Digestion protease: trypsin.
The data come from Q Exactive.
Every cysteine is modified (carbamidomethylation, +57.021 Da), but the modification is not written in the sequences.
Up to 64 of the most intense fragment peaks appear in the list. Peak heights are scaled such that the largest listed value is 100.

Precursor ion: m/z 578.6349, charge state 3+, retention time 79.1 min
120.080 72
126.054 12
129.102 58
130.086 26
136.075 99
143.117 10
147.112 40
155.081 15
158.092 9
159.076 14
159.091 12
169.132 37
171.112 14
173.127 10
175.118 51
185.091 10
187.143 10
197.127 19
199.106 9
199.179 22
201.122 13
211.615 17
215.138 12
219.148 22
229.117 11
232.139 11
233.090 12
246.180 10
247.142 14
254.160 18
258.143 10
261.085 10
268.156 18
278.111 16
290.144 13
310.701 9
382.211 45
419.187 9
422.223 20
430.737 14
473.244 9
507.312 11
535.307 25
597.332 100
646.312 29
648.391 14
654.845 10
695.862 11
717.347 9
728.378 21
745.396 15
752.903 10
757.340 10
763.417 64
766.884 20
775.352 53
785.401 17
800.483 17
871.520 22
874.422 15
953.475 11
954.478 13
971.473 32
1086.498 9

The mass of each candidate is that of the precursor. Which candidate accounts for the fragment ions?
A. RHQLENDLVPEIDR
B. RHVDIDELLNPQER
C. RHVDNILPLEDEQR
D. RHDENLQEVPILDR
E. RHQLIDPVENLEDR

Option E: RHQLIDPVENLEDR. b and y ions matched to peaks: 6 for A, 1 for B, 1 for C, 2 for D and 16 for E.

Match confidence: 99%
Labelled peaks: {"y(1)-NH3": 158.092, "y(1)": 175.118, "b(3)++": 211.615, "b(4)++": 268.156, "y(2)": 290.144, "b(6)++": 382.211, "y(3)": 419.187, "b(3)": 422.223, "b(7)++": 430.737, "a(4)": 507.312, "b(4)": 535.307, "y(5)": 646.312, "b(5)": 648.391, "y(6)-H2O": 757.340, "b(6)": 763.417, "y(6)": 775.352, "y(7)": 874.422, "y(8)": 971.473, "y(9)": 1086.498}